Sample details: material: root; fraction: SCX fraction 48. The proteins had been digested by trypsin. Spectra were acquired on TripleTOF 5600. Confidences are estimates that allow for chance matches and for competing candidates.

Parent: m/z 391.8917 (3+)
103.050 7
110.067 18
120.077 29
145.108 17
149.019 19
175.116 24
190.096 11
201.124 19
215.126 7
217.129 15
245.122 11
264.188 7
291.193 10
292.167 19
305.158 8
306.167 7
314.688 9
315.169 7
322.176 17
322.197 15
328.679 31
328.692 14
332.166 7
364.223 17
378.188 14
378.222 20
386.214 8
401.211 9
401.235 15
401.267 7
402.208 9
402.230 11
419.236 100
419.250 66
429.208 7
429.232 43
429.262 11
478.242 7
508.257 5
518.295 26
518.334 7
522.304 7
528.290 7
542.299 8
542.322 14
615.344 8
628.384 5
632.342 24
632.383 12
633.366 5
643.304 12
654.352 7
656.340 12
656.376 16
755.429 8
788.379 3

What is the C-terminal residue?
The residue is arginine (R).

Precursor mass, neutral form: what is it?
1172.653 Da, found by subtracting 1.00728 from the m/z and multiplying the difference by 3.

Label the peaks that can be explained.
  175.116 y1
  419.236 y3
  632.342 y5
  429.232 b2
  215.126 b2++
  542.322 b3
  656.376 b4
  328.692 b4++
  755.429 b5
  378.222 b5++
  305.158 y2-NH3
  402.208 y3-NH3
  401.235 a2
  386.214 precursor-NH3+++
  145.108 tag ion

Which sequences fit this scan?
(itraq4)-FHLNVPFR
ID confidence: 90%

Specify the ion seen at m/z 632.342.
m/z 632.342 corresponds to y5, i.e. the last 5 residues (NVPFR), charge 1+.

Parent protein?
Uncharacterized protein T10D10.3 (T10D10.3, Q9C9E8), residues 204 to 211 (not unique: other genes encoding it, 4).